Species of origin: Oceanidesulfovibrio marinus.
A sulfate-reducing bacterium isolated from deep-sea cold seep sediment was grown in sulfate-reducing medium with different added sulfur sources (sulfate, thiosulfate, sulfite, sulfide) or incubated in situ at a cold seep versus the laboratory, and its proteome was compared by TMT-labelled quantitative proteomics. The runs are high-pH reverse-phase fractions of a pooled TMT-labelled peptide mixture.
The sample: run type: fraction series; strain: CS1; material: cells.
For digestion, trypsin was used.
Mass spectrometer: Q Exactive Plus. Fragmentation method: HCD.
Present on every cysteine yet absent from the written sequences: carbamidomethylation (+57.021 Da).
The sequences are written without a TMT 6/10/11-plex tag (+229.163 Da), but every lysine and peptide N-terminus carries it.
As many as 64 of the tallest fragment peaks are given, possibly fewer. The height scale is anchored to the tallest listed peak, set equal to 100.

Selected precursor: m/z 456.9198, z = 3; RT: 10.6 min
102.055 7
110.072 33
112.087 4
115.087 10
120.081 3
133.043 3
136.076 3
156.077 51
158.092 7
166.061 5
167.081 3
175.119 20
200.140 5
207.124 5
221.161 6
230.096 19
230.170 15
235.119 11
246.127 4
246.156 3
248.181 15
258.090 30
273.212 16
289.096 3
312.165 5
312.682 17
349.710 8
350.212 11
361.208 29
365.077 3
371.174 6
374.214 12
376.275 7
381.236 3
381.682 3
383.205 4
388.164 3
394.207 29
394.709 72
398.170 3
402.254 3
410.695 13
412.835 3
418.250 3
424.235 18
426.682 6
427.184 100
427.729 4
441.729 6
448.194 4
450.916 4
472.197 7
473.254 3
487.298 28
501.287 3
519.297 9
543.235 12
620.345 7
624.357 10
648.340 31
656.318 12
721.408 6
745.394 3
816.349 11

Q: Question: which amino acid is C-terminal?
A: That is arginine (R).

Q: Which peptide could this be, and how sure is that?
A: {"TSTEPHIQAR": "99%"}

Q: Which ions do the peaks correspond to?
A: Imm-H 110.072; b4 648.340; y6++ 361.208; y4 487.298; y1 175.119; y5++ 312.682; cleaved tag 230.170; y3 374.214; y5 624.357; b3 519.297; a4 620.345; Imm-E 102.055; y1-NH3 158.092; y6 721.408; b6++ 441.729; Imm-R-NH3 112.087; precursor-H2O+++ 450.916; b5 745.394; b3-H2O 501.287; b2 418.250; y2 246.156

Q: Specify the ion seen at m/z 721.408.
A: You are looking at y6 at m/z 721.408, which corresponds to the last 6 residues (PHIQAR), charge 1+.

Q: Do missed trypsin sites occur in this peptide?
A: Zero.

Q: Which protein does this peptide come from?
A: Lon protease (lon, A0A6P1ZFG2), residues 133 to 142.

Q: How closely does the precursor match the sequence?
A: Error +1.1 ppm vs. calculated m/z 456.9193.